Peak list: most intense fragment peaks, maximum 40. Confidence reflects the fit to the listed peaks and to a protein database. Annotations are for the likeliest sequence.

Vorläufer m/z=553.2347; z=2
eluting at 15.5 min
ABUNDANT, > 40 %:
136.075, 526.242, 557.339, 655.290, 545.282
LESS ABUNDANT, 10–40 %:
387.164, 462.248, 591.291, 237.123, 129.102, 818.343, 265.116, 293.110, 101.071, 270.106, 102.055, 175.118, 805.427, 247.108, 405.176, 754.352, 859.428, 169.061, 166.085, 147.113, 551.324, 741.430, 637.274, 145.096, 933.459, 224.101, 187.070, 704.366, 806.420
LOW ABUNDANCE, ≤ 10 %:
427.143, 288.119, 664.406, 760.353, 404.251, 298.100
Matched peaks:
175.118 → y1 +R
526.242 → y4 +GM(+15.99)F
655.290 → y5 +E
818.343 → y6 +Y
187.070 → b2 +EG
288.119 → b3 +T
637.274 → y5-H2O
754.352 → y6-CH4SO
169.061 → b2-H2O
270.106 → b3-H2O
102.055 → a1
136.075 → imm(Y)
Proposed sequence: EGTYEGM(+15.99)FR
ID confidence: near certain
Modifications: oxidation on M7; Error: +0.2 ppm; Backbone bonds with an ion: 5 of 8; From protein: Manganese-binding lipoprotein MntA (mntA, O34385); Position in protein: 287-295; Organism: Bacillus subtilis; Precursor neutral mass: 1104.455 Da; Order taken from the database: E1-G2, G6-F8

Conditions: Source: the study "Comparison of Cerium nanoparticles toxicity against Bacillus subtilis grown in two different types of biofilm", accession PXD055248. The specimen is from Bacillus subtilis. Experimental condition: strain: NCIB3610. Peptides were produced with trypsin as the protease. MS/MS acquired on Q Exactive.